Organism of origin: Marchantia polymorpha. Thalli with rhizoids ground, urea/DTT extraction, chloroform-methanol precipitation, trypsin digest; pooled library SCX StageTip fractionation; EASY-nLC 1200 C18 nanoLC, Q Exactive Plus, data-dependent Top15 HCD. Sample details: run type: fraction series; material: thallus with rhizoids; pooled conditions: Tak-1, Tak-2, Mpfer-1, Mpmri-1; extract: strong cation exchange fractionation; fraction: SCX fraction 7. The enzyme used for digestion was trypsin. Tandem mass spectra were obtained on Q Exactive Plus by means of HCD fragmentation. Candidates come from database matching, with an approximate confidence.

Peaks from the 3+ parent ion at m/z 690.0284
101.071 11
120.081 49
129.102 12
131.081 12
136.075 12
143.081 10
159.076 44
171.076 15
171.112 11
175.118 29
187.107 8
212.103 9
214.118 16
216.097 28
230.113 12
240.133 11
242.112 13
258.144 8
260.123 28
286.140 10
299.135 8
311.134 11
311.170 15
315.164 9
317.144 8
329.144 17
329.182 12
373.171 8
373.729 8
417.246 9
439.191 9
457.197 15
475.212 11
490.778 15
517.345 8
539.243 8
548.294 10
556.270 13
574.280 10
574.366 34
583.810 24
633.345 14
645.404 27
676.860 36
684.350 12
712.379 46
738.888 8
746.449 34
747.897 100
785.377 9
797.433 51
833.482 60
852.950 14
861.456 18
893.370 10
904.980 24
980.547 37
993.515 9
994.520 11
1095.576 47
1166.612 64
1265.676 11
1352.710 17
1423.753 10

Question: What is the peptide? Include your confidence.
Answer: TGTSQVAASVADFSTAGTLKR
How sure: 99%
Alternatives: none

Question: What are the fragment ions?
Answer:
175.118: y(1) +R
517.345: y(4) +TLK
574.366: y(5) +G
645.404: y(6) +A
746.449: y(7) +T
373.729: y(7)²⁺
833.482: y(8) +S
417.246: y(8)²⁺
980.547: y(9) +F
490.778: y(9)²⁺
1095.576: y(10) +D
548.294: y(10)²⁺
1166.612: y(11) +A
583.810: y(11)²⁺
1265.676: y(12) +V
633.345: y(12)²⁺
1352.710: y(13) +S
676.860: y(13)²⁺
1423.753: y(14) +A
712.379: y(14)²⁺
747.897: y(15)²⁺ +A
797.433: y(16)²⁺ +V
861.456: y(17)²⁺ +Q
904.980: y(18)²⁺ +S
159.076: b(2) +TG
260.123: b(3) +T
475.212: b(5) +SQ
574.280: b(6) +V
738.888: y(15)-H2O²⁺
852.950: y(17)-NH3²⁺
242.112: b(3)-H2O
329.144: b(4)-H2O
556.270: b(6)-H2O
785.377: b(9)-H2O
131.081: a(2)
684.350: parent-NH3³⁺
143.081: internal AA
171.112: internal VA
187.107: internal SV
212.103: internal AAS-H2O
216.097: internal SQ
230.113: internal AAS
240.133: internal ASV-H2O
258.144: internal ASV
286.140: internal VAD
299.135: internal TSQ-H2O
315.164: internal SQV
317.144: internal TSQ
329.182: internal VAAS
373.171: internal SVAD
101.071: Imm-Q
120.081: Imm-F

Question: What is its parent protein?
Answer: Metal-dependent protein hydrolase (Mp_1g19390, A0AAF6ARW0), residues 49 to 69 (shared; other genes: 1).